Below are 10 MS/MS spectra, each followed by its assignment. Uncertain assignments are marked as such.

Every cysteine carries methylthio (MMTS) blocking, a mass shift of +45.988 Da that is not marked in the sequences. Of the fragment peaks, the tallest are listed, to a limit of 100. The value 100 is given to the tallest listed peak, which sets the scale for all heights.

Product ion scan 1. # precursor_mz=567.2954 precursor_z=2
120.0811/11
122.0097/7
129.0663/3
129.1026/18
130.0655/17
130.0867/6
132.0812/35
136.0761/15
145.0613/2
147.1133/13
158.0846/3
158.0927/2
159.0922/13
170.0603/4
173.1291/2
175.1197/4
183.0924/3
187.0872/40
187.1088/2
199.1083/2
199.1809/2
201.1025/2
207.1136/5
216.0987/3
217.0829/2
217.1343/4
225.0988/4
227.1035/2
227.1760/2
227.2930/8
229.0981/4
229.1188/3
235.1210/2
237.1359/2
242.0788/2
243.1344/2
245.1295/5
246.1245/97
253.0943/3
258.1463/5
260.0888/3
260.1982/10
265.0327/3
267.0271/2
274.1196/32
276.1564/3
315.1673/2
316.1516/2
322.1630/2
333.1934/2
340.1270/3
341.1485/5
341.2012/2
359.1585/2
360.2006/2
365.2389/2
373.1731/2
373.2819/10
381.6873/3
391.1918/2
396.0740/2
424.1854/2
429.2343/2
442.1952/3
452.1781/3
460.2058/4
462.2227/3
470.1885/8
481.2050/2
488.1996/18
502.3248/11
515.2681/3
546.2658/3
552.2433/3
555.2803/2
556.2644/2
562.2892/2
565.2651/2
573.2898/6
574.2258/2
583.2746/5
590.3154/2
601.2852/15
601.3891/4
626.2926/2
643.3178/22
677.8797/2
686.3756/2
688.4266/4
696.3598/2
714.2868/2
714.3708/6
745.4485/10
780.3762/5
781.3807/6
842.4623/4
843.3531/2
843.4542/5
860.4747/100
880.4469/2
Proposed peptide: WSGDVITVEK, uncertain
Marked peaks:
ion	m/z
y(1)-H2O	129.1026
y(1)-NH3	130.0867
y(1)	147.1133
W immonium	159.0922
internal-SGD-H2O	242.0788
a(2)	246.1245
y(2)-H2O	258.1463
internal-SGD	260.0888
b(2)	274.1196
y(2)	276.1564
internal-SGDV	359.1585
internal-DVIT	429.2343
y(6)	688.4266
y(8)-H2O	842.4623
y(8)-NH3	843.4542
y(8)	860.4747

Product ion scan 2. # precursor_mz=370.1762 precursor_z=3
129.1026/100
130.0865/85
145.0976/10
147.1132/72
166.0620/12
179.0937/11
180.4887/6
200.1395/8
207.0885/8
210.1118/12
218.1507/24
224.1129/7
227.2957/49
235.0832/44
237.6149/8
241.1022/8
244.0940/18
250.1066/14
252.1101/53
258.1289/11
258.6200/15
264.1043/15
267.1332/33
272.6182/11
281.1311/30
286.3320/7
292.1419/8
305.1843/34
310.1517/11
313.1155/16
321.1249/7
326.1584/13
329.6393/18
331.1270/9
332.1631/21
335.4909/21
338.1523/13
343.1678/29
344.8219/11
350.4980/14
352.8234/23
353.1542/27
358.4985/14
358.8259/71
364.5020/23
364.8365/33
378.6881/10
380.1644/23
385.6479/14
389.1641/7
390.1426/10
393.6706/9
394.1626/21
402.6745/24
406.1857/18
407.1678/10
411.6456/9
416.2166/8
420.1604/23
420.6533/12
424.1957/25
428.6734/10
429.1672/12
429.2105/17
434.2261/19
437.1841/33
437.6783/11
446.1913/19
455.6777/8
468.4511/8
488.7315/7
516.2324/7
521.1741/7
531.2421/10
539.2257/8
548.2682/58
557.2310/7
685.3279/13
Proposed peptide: not identified

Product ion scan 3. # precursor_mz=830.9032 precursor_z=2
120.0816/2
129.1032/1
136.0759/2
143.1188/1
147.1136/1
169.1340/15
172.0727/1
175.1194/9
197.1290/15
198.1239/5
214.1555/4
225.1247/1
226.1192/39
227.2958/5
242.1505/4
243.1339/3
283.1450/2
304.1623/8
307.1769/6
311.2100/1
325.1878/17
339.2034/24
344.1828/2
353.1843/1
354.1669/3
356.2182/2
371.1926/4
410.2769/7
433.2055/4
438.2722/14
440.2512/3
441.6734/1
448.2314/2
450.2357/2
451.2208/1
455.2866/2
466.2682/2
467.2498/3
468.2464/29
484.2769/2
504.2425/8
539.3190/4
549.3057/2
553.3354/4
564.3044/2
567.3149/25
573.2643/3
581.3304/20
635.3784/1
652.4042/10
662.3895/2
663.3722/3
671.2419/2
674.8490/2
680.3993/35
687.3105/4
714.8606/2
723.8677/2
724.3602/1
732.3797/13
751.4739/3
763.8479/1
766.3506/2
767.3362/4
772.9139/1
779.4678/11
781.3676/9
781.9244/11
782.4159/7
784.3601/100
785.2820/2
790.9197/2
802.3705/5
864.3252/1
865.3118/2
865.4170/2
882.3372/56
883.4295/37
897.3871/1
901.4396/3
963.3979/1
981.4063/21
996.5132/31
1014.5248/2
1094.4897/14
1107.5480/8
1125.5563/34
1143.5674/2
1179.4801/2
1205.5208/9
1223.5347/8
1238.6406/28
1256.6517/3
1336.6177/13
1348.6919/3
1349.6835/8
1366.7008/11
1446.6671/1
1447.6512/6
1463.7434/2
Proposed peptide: no reliable match

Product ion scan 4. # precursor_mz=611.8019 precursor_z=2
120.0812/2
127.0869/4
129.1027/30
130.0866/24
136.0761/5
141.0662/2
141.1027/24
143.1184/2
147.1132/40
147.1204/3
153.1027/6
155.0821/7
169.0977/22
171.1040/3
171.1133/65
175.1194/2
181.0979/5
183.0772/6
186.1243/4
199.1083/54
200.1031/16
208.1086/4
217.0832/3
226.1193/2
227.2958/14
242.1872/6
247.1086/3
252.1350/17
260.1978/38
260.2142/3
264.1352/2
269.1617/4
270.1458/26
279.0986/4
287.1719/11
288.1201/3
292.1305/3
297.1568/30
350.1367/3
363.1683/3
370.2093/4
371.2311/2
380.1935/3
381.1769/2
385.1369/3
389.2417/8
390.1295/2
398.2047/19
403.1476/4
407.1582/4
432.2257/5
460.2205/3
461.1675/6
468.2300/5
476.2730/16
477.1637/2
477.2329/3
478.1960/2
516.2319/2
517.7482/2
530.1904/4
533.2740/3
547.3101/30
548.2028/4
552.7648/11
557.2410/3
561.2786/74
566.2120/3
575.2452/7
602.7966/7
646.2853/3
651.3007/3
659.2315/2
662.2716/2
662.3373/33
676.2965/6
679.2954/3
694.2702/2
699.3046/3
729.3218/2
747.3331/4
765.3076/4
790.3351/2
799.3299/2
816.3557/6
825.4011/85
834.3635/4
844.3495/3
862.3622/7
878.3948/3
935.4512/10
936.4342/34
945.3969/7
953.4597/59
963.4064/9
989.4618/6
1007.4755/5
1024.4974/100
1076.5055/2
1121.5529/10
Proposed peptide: unidentified

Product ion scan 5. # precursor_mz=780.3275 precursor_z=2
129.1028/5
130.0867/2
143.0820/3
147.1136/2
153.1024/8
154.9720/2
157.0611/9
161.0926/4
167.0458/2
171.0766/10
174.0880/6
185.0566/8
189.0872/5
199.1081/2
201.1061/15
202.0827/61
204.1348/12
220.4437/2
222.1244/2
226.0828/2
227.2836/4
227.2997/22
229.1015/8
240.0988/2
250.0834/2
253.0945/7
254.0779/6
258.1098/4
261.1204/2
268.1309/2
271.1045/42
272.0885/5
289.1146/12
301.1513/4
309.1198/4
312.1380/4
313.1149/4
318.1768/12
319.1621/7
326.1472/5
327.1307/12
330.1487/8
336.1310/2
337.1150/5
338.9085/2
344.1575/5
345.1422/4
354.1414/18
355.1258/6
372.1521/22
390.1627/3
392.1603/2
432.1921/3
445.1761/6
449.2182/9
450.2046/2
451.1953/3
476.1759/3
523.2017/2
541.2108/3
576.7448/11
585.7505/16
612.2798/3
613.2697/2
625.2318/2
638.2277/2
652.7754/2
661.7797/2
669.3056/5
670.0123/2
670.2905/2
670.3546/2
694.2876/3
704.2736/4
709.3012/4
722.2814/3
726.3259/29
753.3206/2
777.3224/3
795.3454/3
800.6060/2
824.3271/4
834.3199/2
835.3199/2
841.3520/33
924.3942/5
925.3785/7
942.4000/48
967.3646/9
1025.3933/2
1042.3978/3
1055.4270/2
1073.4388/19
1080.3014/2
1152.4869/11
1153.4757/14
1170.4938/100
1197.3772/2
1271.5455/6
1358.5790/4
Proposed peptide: no peptide assigned

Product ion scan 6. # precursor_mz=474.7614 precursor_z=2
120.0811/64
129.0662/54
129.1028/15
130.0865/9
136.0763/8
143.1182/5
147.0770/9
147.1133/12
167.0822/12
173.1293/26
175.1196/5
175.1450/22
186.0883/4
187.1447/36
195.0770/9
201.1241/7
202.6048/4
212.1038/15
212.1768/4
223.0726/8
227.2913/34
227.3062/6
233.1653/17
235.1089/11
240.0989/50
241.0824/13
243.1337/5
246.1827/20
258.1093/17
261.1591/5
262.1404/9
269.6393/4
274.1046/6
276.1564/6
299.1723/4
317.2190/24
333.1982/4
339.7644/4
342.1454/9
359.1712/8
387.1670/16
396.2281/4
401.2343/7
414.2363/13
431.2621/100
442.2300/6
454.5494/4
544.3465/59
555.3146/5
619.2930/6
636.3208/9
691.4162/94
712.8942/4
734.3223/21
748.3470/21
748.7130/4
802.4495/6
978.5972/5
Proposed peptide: QELFGINK, uncertain; alternatively QEFLGINK, outside chance
The order of two neighbouring residues is in doubt.
Marked peaks (first sequence):
ion	m/z
F immonium	120.0811
y(1)-H2O	129.1028
y(1)-NH3	130.0865
y(1)	147.1133
b(2)-H2O	240.0989
b(2)-NH3	241.0824
b(2)	258.1093
y(2)	261.1591
y(4)-NH3	414.2363
y(4)	431.2621
y(6)	691.4162
y(7)-H2O	802.4495

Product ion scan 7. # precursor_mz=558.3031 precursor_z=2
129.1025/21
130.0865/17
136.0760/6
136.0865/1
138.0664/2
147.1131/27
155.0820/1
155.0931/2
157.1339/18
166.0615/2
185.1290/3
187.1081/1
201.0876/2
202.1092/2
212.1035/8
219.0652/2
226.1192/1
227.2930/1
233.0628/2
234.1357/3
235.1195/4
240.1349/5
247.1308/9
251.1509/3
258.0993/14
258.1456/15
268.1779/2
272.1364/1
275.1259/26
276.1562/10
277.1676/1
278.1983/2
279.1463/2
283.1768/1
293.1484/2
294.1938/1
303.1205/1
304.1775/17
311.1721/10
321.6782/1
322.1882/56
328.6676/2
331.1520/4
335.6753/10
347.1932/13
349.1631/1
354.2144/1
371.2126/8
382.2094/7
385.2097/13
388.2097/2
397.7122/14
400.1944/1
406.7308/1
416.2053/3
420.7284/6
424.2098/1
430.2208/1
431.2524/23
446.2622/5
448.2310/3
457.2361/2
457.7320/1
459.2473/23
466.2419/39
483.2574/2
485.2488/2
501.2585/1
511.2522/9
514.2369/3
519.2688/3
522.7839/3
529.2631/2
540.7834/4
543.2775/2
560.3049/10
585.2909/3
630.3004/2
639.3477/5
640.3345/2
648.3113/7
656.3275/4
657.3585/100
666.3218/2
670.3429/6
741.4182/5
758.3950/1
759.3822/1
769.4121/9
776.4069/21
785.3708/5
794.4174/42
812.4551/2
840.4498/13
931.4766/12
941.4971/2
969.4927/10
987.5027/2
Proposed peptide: unidentified

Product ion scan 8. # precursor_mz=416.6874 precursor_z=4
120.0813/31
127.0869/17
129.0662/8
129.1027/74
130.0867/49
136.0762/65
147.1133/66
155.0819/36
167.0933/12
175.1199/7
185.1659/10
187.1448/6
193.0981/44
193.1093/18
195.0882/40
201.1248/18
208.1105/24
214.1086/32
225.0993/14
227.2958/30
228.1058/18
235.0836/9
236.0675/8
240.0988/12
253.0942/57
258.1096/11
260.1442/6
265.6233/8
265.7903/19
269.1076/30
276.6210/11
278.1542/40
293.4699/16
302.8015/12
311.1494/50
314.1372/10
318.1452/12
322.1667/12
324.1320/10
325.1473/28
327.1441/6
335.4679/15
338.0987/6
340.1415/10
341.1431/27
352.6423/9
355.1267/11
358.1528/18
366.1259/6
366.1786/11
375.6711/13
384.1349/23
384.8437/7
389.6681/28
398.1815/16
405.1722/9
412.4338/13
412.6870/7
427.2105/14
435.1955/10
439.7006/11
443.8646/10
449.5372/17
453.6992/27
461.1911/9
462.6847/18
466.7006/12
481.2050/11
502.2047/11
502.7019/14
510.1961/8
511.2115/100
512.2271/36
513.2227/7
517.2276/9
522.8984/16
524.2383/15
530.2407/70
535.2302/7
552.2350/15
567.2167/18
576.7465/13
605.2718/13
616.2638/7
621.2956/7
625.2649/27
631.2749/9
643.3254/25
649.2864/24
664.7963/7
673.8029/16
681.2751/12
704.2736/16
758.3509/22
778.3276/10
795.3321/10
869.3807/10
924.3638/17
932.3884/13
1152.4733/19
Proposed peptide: no reliable match

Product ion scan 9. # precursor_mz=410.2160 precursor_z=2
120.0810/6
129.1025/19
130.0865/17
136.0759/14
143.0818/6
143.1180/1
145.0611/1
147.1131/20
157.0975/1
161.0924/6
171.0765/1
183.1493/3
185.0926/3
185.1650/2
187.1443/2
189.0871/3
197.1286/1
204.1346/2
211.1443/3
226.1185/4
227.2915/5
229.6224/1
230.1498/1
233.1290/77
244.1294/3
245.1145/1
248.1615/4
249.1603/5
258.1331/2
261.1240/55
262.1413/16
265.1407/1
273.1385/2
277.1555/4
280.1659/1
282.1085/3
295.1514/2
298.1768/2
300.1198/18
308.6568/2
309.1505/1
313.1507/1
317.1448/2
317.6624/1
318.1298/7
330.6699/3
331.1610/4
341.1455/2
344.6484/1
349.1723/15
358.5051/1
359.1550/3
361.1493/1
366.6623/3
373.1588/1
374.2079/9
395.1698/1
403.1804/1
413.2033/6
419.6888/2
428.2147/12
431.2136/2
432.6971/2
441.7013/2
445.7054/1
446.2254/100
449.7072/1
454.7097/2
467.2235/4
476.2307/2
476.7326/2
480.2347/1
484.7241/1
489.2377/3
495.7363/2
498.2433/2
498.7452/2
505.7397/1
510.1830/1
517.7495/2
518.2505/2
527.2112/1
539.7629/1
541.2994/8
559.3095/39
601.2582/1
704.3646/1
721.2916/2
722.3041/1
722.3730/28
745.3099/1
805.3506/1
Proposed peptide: PYLPSDK, probable
Marked peaks:
ion	m/z
y(1)-H2O	129.1025
y(1)-NH3	130.0865
Y immonium	136.0759
y(1)	147.1131
internal-PS-CO	157.0975
internal-LP-CO	183.1493
internal-PS	185.0926
internal-LP	211.1443
a(2)	233.1290
y(2)-H2O	244.1294
y(2)-NH3	245.1145
internal-YL-CO	249.1603
b(2)	261.1240
y(2)	262.1413
internal-YL	277.1555
internal-LPS-H2O	280.1659
internal-PSD-H2O	282.1085
internal-LPS	298.1768
internal-PSD	300.1198
y(3)-H2O	331.1610
y(3)	349.1723
b(3)	374.2079
internal-LPSD	413.2033
y(4)-H2O	428.2147
y(4)	446.2254
y(5)-H2O	541.2994
y(5)	559.3095
y(6)-H2O	704.3646
y(6)	722.3730

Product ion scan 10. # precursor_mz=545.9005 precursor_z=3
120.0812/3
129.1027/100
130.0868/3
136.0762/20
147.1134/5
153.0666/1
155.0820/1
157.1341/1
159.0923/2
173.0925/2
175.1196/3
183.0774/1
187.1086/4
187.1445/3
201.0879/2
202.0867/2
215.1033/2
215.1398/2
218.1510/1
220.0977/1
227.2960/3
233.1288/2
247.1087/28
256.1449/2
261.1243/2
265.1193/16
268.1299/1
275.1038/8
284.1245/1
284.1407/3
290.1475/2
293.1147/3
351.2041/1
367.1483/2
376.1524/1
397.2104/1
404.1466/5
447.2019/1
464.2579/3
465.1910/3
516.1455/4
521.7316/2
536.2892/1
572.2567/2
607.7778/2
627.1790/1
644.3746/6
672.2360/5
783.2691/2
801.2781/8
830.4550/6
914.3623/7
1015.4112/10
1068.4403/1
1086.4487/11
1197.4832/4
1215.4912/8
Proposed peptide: unknown

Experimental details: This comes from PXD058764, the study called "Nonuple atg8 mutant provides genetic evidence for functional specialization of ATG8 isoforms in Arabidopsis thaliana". Organism of origin: Arabidopsis thaliana. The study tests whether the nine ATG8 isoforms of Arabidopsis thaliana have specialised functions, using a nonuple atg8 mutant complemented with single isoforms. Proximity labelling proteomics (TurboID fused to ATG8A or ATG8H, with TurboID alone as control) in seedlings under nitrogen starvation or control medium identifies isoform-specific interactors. Sample details: strain: Col-0; material: seedlings, 7-day-old; extract: streptavidin pull-down of biotinylated proteins, on-bead trypsin digest. Digest: trypsin. Spectra from Orbitrap Exploris 480, fragmentation method HCD.